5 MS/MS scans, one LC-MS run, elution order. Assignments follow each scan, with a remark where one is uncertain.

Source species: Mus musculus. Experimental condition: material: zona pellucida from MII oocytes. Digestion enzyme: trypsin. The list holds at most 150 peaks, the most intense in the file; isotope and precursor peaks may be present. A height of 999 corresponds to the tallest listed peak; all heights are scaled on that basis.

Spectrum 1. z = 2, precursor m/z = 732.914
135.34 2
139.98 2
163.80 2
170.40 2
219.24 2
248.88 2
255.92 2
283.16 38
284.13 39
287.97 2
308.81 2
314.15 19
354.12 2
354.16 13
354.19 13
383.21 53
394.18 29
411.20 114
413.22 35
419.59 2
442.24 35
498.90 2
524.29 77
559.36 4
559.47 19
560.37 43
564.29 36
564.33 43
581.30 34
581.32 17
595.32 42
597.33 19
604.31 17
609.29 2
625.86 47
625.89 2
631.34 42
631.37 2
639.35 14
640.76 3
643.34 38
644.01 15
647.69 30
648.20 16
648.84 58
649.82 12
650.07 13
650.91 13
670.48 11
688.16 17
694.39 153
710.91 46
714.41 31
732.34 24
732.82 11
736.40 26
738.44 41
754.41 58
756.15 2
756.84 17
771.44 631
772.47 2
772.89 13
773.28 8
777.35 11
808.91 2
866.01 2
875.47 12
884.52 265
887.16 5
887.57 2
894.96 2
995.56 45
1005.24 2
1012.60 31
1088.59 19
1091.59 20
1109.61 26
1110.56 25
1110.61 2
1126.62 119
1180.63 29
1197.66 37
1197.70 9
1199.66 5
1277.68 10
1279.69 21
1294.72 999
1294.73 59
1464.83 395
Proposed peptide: VAPANQIPDK(+57.02)LNK
Assignment confidence: 0.40
Lower-ranked matches: VAPANQIPD(+57.02)KLNK 0.35
The site of the modification is ambiguous.
Measured neutral mass: 1463.813 Da
Ion assignments under the best match:
411.20 → int(PANQ)
559.36 → y4
564.29 → b6-NH3
581.30 → b6
639.35 → y11-NH3++
694.39 → b7
754.41 → y6-NH3
771.44 → y6
884.52 → y7
995.56 → y8-NH3
1012.60 → y8
1091.59 → b10
1109.61 → y9-NH3
1110.61 → y9-NH3 isotope
1126.62 → y9
1180.63 → y10-NH3
1197.66 → y10
1277.68 → y11-NH3
1294.72 → y11

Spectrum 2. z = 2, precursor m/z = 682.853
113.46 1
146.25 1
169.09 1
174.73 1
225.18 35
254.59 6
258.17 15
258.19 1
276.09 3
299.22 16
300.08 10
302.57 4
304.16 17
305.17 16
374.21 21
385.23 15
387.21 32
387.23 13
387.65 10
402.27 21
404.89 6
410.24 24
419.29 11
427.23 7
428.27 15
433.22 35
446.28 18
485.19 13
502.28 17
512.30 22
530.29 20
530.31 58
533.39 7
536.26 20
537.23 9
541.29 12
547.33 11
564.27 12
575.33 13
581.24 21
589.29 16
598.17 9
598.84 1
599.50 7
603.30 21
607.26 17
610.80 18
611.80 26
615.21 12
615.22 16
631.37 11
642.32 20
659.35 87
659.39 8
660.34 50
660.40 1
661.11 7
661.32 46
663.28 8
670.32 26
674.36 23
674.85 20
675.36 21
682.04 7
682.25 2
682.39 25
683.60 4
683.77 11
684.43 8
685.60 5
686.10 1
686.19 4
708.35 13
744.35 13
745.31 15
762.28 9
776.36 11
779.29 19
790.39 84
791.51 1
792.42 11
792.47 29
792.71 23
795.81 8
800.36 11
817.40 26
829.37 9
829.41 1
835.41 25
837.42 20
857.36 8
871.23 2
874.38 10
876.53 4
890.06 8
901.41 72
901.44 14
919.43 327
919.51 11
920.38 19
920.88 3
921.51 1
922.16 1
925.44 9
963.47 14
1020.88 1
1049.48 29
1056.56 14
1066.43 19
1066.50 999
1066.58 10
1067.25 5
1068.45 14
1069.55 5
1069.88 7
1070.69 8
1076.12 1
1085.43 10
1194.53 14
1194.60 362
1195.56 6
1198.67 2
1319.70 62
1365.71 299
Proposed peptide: (+57.02)-IKFEMEQNLR
Assignment confidence: 0.70
Lower-ranked matches: IK(+57.02)FEMEQNLR 0.15
The site of the modification is ambiguous.
Measured neutral mass: 1363.691 Da
Ion assignments under the best match:
385.23 → y3-NH3
428.27 → b3-H2O
446.28 → b3
512.30 → y4-H2O
530.31 → y4
536.26 → int(KFEM)
547.33 → a4
575.33 → b4
589.29 → y9-NH3++
642.32 → y5-NH3
659.35 → y5
790.39 → y6
817.40 → b6-H2O
835.41 → b6
901.41 → y7-H2O
919.43 → y7
963.47 → b7
1049.48 → y8-NH3
1066.50 → y8
1194.60 → y9

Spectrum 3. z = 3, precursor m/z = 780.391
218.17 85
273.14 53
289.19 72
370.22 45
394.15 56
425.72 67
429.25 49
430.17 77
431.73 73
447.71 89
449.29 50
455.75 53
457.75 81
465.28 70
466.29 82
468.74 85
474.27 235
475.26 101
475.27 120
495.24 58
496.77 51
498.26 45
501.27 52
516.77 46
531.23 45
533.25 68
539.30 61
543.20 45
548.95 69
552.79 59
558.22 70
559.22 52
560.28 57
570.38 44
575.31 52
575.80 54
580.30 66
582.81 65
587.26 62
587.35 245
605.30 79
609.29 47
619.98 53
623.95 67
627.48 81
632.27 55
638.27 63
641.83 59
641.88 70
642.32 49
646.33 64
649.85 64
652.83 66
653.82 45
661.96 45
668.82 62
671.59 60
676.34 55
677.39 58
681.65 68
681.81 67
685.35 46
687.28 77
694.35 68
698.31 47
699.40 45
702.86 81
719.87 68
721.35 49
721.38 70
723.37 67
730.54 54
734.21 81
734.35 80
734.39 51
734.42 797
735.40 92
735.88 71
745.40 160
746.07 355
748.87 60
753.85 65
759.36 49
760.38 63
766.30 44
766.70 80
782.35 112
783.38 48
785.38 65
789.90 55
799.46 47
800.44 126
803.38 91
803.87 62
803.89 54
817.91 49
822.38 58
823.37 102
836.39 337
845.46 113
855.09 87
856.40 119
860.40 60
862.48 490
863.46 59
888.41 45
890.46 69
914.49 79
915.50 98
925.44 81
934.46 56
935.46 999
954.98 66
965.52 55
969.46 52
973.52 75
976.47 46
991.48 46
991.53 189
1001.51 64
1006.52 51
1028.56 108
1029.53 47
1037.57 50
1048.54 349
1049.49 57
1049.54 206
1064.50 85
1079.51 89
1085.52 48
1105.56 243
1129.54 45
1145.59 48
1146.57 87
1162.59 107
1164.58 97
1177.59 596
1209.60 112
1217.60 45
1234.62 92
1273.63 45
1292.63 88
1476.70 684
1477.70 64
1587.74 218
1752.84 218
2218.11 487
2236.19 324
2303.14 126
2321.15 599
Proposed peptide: GKLFDSTIADEGTWTLED(+57.02)RK
Assignment confidence: 0.25
Lower-ranked matches: GKLFDSTIADEGTWTLE(+57.02)DRK 0.10
The site of the modification is ambiguous.
Measured neutral mass: 2338.151 Da
Ion assignments under the best match:
429.25 → b4-NH3
431.73 → b8++
475.26 → y3
609.29 → b12-NH3++
646.33 → y10++
800.44 → y6-H2O
803.38 → b15-NH3++
845.46 → b8-NH3
862.48 → b8
915.50 → b9-H2O
1048.54 → b10
1049.54 → b10 isotope
1105.56 → y8
1162.59 → y9
1177.59 → b11
1234.62 → b12
1273.63 → y10-H2O

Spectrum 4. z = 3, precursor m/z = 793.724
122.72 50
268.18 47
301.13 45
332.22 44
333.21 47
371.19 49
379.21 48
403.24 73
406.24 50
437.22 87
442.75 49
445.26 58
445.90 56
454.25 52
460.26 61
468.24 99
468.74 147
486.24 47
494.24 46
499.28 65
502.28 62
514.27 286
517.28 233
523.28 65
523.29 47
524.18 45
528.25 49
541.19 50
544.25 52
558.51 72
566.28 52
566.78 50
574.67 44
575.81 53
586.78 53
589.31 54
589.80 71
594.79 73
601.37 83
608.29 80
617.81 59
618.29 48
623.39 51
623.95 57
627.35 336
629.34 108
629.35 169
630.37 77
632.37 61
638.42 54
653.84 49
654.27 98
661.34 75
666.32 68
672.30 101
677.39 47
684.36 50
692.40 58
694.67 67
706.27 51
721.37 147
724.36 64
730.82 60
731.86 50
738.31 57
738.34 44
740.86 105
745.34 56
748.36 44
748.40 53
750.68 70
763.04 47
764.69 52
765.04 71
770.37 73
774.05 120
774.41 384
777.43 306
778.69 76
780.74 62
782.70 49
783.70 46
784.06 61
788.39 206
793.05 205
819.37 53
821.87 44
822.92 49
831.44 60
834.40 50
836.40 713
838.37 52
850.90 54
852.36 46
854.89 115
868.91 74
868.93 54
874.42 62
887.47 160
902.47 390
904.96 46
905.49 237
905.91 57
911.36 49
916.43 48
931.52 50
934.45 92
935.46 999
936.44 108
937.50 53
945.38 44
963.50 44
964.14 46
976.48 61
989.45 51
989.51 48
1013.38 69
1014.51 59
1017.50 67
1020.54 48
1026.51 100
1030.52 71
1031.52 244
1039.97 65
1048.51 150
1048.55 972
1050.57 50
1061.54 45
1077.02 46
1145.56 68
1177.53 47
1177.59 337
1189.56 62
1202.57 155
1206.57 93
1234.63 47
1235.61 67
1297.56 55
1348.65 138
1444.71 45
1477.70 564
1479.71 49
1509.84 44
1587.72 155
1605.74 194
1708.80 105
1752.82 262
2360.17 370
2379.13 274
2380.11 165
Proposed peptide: unidentified
Measured neutral mass: 2378.150 Da

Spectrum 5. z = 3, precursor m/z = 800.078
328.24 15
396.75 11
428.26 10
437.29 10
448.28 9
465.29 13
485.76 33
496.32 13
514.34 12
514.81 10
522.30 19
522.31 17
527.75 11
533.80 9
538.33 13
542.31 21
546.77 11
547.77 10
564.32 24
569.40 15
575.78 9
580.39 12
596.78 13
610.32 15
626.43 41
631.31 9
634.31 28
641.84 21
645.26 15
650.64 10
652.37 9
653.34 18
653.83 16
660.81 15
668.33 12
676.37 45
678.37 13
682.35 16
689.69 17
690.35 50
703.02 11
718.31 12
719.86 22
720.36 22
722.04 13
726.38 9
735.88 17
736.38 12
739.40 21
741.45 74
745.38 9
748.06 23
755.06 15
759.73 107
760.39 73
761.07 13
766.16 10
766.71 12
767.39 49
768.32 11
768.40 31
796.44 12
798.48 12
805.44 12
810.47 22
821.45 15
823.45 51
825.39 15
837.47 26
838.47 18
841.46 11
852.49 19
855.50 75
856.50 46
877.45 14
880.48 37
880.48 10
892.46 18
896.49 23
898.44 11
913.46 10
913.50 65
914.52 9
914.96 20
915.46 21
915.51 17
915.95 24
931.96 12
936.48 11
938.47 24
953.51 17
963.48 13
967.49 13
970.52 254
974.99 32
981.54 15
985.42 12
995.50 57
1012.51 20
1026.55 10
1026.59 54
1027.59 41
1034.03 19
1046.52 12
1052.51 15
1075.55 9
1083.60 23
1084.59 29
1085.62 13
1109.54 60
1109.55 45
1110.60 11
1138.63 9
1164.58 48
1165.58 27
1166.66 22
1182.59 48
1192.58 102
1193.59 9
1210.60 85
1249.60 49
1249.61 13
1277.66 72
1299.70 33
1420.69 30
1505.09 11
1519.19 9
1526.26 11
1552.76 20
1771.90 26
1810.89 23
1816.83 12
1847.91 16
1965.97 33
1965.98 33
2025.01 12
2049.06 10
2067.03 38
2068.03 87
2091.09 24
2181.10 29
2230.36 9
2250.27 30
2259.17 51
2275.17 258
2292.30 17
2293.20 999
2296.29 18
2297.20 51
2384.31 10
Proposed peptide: MAKQNLARLLC(+57.02)EYQELTSTK selected as M+1
Assignment confidence: 0.30
Lower-ranked matches: MAKQNLARLLC(+57.02)EYQ(+0.98)ELTSTK 0.10
Deamidation and a 13C precursor both add about 1 Da.
Measured neutral mass: 2397.212 Da (M+1 peak)
Ion assignments under the best match:
641.84 → b11-NH3++
678.37 → y6
689.69 → y17+++
739.40 → b7-H2O
896.49 → b8-NH3
913.50 → b8
915.95 → b15-H2O++
1026.59 → b9
1027.59 → b9 isotope
1034.03 → y17++
1075.55 → b18++
1299.70 → b11
2049.06 → y17-H2O
2067.03 → y17
2068.03 → y17 isotope